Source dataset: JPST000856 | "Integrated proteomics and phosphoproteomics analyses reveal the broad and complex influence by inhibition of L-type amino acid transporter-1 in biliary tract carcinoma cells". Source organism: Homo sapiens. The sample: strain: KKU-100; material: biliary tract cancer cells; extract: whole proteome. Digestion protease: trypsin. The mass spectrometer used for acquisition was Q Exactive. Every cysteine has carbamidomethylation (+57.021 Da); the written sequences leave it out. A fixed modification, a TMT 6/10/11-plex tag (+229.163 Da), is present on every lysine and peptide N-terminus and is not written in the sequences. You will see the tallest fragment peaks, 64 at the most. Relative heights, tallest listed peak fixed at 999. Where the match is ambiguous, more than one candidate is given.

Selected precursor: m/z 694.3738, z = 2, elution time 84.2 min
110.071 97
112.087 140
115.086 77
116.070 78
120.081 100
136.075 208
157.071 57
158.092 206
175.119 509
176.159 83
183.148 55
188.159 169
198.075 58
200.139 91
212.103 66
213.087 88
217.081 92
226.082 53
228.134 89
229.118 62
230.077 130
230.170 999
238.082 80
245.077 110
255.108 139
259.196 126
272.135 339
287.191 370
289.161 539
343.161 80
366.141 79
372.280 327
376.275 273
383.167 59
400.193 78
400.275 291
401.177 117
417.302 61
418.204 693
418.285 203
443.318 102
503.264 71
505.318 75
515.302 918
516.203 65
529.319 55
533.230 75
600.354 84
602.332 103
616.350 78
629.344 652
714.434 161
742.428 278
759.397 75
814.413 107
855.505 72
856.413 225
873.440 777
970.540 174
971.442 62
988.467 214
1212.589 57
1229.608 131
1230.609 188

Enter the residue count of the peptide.
It contains 10 residues.

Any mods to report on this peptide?
Reportable modification: yes; deamidation on N3.

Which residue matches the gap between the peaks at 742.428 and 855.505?
Taking the difference yields 113.077, in agreement with leucine or isoleucine (L/I), residue mass 113.084.

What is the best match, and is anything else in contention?
GLN(deam)NLLDENR [99%]

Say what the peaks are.
112.087 immonium R-NH3 | 158.092 y1-NH3+ | 175.119 y1+ | 200.139 int(NL-CO) | 217.081 int(DE-CO) | 228.134 int(NL) | 229.118 int(LN(deam)) | 230.077 int(N(deam)N) | 230.170 cleaved tag | 245.077 int(DE) | 259.196 a1+ | 272.135 y2-NH3+ | 287.191 b1+ | 289.161 y2+ | 343.161 int(LN(deam)N) | 372.280 a2+ | 400.193 y3-H2O+ | 400.275 b2+ | 401.177 y3-NH3+ | 418.204 y3+ | 515.302 b3+ | 516.203 y4-NH3+ | 533.230 y4+ | 629.344 b4+ | 714.434 a5+ | 742.428 b5+ | 759.397 y6+ | 855.505 b6+ | 856.413 y7-NH3+ | 873.440 y7+ | 970.540 b7+ | 971.442 y8-NH3+ | 988.467 y8+

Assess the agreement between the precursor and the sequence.
The expected m/z is 694.3726, making the error +1.8 ppm.

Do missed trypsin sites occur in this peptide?
Missed cleavages: none.